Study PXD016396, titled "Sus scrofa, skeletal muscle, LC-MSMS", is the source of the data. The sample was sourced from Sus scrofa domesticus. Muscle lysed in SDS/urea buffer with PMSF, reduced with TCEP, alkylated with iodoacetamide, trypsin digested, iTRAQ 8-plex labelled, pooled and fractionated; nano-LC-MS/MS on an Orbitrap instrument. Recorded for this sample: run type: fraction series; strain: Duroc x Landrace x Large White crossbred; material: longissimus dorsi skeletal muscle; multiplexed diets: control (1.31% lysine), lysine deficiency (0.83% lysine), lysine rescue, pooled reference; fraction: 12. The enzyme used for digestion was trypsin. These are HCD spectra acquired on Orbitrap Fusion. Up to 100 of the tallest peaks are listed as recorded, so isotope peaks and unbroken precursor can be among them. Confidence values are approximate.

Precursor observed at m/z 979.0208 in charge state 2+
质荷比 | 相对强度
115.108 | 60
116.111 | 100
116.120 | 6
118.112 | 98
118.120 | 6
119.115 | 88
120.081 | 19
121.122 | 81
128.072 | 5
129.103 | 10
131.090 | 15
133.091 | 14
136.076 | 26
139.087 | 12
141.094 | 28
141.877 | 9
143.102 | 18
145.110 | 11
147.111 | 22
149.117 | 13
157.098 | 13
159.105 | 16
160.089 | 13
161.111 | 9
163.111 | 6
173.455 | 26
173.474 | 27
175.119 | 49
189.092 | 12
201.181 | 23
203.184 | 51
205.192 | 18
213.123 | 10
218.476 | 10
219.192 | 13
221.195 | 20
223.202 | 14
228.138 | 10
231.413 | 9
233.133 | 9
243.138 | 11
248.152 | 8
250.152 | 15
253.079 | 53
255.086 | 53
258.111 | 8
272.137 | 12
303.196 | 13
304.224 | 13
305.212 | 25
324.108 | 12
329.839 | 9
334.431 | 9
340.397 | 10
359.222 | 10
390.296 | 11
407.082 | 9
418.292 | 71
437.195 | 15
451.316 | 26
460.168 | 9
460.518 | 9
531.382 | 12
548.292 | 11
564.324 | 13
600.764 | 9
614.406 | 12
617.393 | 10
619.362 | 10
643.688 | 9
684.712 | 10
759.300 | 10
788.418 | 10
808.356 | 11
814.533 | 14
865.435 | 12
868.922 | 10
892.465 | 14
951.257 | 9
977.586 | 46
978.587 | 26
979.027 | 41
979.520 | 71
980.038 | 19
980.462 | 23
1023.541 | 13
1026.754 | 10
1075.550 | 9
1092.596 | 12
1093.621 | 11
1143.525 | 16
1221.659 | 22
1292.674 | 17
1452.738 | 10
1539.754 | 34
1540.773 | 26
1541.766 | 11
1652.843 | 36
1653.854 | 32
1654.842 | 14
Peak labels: tag reporter at 115.108 | tag reporter at 116.111 | tag reporter at 116.120 | tag reporter at 118.112 | tag reporter at 118.120 | tag reporter at 119.115 | tag reporter at 121.122 | immonium Y at 136.076 | y1 at 175.119 | y2-NH3 at 272.137 | tag ion at 305.212 | a1 at 390.296 | b1 at 418.292 | y5 at 614.406 | b5 at 865.435 | prec++ at 979.027 | prec++ isotope at 979.520 | y9 at 1092.596 | b7 at 1143.525 | y10 at 1221.659 | y11 at 1292.674 | y12 at 1452.738 | y13 at 1539.754
Candidate: (+304.21)-LSC(+57.02)AEDYLSLVLNR
Confidence in the match: 99%
PTMs: an iTRAQ 8-plex tag on the N-terminus and carbamidomethylation on C3 | Precursor error: -1.2 ppm | Backbone bonds with an ion: 8 of 13 | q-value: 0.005 | Order not fixed by the main ion series: D6-Y7, L8-S9, L10-N13